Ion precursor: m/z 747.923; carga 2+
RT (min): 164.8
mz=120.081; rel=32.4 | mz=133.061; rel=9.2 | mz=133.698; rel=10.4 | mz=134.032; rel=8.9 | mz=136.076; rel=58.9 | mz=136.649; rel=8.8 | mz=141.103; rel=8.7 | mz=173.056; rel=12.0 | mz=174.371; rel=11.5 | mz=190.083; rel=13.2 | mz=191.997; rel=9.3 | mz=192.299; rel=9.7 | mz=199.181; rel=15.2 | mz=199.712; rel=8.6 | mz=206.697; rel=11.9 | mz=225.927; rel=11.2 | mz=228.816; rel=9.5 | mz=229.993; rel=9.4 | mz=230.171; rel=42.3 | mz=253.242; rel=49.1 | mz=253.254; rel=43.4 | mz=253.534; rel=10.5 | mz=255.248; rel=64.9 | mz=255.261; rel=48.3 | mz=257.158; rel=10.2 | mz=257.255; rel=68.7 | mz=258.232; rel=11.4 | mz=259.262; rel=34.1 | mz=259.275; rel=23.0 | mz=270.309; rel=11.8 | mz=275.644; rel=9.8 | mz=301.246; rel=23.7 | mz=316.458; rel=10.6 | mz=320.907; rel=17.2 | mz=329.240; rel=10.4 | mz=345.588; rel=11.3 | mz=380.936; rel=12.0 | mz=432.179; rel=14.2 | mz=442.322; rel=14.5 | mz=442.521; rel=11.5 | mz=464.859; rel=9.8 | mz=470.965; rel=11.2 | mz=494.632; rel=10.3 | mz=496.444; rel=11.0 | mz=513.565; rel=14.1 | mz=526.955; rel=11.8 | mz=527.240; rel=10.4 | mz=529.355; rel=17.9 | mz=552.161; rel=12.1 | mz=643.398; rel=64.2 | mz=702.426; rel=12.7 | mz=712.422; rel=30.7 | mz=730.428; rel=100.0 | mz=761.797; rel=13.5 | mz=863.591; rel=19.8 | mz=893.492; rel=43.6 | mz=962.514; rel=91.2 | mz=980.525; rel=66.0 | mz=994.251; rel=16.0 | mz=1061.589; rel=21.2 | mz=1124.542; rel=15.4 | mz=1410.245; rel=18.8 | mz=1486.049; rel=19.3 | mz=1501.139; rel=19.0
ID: (+229.16)-VLSNSYSVLLGN, probability 0.99
Molecular formula: C64[13C]4H112N15[15N]O21
Backbone bonds with an ion: 9 of 11
Protein match: Hemicentin (MGAL_10B047027, A0A8B6FU41)
Location: 844-855
Peptide ends: one end was not made by the enzyme
Assigned peaks: 133.061: y1 | 190.083: y2 | 329.240: b1 | 442.322: b2 | 529.355: b3 | 643.398: b4 | 730.428: b5 | 893.492: b6 | 980.525: b7 | 173.056: y2-NH3 | 712.422: b5-H2O | 962.514: b7-H2O | 1061.589: b8-H2O | 301.246: a1 | 136.076: immonium Y | 230.171: cleaved tag

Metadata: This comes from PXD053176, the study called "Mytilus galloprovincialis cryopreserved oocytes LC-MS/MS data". The biological material was derived from Mytilus galloprovincialis. Sample details: material: oocytes; multiplexed conditions: seawater control, DMSO 1.5 M, ethylene glycol 1.5 M, each cryoprotectant with flash freezing or monitored slow freezing; fraction: 6. Cleaved with trypsin. Instrument used: LTQ Orbitrap Elite.